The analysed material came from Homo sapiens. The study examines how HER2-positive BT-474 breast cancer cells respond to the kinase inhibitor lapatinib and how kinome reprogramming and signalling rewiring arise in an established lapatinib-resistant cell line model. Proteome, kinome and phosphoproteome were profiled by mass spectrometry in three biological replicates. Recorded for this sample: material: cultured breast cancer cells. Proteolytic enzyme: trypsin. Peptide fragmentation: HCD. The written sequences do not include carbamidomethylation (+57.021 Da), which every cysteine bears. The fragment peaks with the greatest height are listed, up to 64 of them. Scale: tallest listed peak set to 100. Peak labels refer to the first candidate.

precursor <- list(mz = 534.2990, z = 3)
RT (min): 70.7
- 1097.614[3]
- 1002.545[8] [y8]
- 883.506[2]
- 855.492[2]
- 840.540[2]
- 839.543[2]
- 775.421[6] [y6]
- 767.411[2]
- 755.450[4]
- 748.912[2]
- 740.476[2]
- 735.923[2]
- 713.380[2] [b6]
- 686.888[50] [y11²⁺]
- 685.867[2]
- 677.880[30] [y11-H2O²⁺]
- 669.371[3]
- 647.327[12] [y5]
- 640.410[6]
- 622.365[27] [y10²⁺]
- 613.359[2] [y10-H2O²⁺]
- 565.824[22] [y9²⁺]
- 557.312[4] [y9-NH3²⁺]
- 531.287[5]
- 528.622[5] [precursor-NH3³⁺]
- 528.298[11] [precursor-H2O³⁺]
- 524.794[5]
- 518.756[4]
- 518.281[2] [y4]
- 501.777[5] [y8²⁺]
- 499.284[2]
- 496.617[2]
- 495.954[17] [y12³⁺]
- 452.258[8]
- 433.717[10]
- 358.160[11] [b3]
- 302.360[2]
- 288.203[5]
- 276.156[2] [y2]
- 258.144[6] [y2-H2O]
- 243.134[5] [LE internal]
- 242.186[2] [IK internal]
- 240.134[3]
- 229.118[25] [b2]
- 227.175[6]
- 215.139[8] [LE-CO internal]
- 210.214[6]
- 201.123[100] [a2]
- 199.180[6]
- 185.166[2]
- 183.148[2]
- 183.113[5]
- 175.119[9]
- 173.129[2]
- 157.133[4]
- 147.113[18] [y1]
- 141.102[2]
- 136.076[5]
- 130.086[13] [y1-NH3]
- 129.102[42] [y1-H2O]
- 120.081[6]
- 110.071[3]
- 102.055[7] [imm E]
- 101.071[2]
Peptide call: DLEIKNLKEEIEK, high
Calculated monoisotopic mass: 1599.8720 Da
Precursor error: +2.0 ppm
Explained intensity: 76%
Cleavages seen: 11 of 12
Source protein: Serine/threonine-protein kinase MRCK alpha (CDC42BPA, Q5VT25)
Organism: Homo sapiens
Observed mass: 1599.875 Da
Order taken from the database: E10-I11